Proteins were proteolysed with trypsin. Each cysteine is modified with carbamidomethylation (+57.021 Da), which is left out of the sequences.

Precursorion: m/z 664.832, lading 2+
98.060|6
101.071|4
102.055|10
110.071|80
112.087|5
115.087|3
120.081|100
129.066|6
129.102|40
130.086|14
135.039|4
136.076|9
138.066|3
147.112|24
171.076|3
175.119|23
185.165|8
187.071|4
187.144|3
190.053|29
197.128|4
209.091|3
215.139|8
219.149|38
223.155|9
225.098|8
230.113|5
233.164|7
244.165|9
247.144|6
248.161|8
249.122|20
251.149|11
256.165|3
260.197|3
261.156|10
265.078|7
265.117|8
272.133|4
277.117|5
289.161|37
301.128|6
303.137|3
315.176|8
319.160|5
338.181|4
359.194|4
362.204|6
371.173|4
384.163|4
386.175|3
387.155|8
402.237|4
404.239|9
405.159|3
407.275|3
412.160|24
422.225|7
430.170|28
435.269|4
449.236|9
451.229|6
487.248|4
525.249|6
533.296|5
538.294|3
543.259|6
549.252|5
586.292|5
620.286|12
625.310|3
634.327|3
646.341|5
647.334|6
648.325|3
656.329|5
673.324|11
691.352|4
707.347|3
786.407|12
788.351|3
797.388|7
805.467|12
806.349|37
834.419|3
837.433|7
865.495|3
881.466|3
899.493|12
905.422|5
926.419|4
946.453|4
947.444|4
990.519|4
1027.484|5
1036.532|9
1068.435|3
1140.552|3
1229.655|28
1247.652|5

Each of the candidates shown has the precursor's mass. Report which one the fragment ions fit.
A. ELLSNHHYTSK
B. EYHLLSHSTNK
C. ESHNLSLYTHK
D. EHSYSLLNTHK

B - EYHLLSHSTNK. b and y ions that find a matching peak: 1 for A, 10 for B, 1 for C and 1 for D.

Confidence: 0.99
Fragment ions:
ion	m/z
y1	147.112
y2	261.156
y3	362.204
y4	449.236
y5	586.292
y6	673.324
y7	786.407
y8	899.493
b3	430.170
b4	543.259
y1-H2O	129.102
y1-NH3	130.086
b3-H2O	412.160
b4-H2O	525.249
a1	102.055
a2	265.117
internal-LSH	338.181
immonium H	110.071
immonium Y	136.076